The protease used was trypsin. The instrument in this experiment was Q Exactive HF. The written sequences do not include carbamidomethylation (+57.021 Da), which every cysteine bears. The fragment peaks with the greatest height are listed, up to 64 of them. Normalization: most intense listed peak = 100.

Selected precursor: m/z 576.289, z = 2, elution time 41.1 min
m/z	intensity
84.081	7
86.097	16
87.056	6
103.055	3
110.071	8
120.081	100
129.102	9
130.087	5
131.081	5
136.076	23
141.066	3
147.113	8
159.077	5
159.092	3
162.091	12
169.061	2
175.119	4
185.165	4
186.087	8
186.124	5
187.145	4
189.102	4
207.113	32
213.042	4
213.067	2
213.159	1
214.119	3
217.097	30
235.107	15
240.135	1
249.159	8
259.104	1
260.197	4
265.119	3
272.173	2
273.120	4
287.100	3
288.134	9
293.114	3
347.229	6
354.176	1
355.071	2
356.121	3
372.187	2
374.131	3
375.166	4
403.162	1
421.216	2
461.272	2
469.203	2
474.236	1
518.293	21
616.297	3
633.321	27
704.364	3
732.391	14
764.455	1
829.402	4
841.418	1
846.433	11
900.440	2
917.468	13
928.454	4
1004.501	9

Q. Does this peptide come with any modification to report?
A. No, none to report.

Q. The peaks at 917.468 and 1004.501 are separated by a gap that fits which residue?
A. The match is serine (S): gap 87.033, residue mass 87.032.

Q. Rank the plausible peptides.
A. FSANVDGNSLK [confident]

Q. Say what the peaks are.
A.
m/z 84.081: imm. K-NH3
m/z 86.097: imm. L/I
m/z 87.056: imm. N
m/z 120.081: imm. F
m/z 129.102: y1-H2O
m/z 130.087: y1-NH3
m/z 131.081: internal-SA-CO
m/z 141.066: internal-SA-H2O
m/z 147.113: y1
m/z 159.077: internal-SA
m/z 186.087: internal-AN
m/z 186.124: internal-NV-CO
m/z 207.113: a2
m/z 214.119: internal-NV
m/z 217.097: b2-H2O
m/z 235.107: b2
m/z 259.104: internal-GNS
m/z 260.197: y2
m/z 273.120: internal-SAN
m/z 287.100: internal-DGN
m/z 288.134: b3-H2O
m/z 347.229: y3
m/z 372.187: internal-SANV
m/z 374.131: internal-DGNS
m/z 403.162: b4-NH3
m/z 461.272: y4
m/z 518.293: y5
m/z 616.297: y6-NH3
m/z 633.321: y6
m/z 732.391: y7
m/z 829.402: y8-NH3
m/z 846.433: y8
m/z 900.440: y9-NH3
m/z 917.468: y9
m/z 1004.501: y10